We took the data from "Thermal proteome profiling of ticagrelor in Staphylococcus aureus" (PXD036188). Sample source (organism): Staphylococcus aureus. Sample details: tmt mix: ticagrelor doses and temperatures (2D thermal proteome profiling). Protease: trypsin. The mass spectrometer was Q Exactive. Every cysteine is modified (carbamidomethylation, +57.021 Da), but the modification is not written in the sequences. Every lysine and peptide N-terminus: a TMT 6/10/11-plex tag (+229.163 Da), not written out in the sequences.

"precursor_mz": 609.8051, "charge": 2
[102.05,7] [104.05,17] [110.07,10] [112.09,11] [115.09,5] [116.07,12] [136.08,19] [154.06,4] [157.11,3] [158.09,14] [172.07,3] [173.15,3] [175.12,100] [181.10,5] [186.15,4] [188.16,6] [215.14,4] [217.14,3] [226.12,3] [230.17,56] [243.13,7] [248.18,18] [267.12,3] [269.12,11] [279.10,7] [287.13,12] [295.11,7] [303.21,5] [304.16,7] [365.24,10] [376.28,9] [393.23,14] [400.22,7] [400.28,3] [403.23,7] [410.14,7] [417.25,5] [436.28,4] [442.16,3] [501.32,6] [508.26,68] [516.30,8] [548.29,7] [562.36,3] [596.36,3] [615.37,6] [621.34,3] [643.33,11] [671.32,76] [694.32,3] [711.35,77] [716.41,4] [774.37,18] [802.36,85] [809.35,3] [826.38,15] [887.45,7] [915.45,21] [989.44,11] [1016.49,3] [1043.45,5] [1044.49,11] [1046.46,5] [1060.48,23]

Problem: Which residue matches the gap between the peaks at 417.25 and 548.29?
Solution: A difference of 131.04 is observed; it matches methionine (M), residue mass 131.04.

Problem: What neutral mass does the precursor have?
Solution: Taking the proton mass 1.00728 off the m/z and then multiplying by 2 gives 1217.596 Da.

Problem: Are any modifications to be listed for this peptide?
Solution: Negative.

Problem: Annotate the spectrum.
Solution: y1 +R at 175.12, y2 +E at 304.16, y3 +I at 417.25, y4 +M at 548.29, y5 +Y at 711.35, y6 +D at 826.38, b1 +Y at 393.23, b2 +D at 508.26, b3 +Y at 671.32, b4 +M at 802.36, b5 +I at 915.45, b6 +E at 1044.49, y1-H2O at 157.11, y1-NH3 at 158.09, y2-NH3 at 287.13, y3-NH3 at 400.22, y5-NH3 at 694.32, y6-NH3 at 809.35, a1 at 365.24, a3 at 643.33, a4 at 774.37, a5 at 887.45, a6 at 1016.49, internal IE-CO at 215.14, internal IE at 243.13, internal YM-CO at 267.12, internal DY at 279.10, internal YM at 295.11, internal DYM at 410.14, imm E at 102.05, imm M at 104.05, imm R-NH3 at 112.09, imm Y at 136.08, whole tag at 230.17

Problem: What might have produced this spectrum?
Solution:
#1 YDYMIER | near certain

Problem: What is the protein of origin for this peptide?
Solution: Uncharacterized protein (D7S40_02990, A0A659ICC8), residues 74 to 80; number of other genes with the same peptide: 10.

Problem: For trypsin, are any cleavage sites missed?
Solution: None.

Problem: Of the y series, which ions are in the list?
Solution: y1, y2, y3, y4, y5 and y6.

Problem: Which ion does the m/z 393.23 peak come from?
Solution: m/z 393.23 is assigned as b1, that is, the first residue (Y), charge 1+.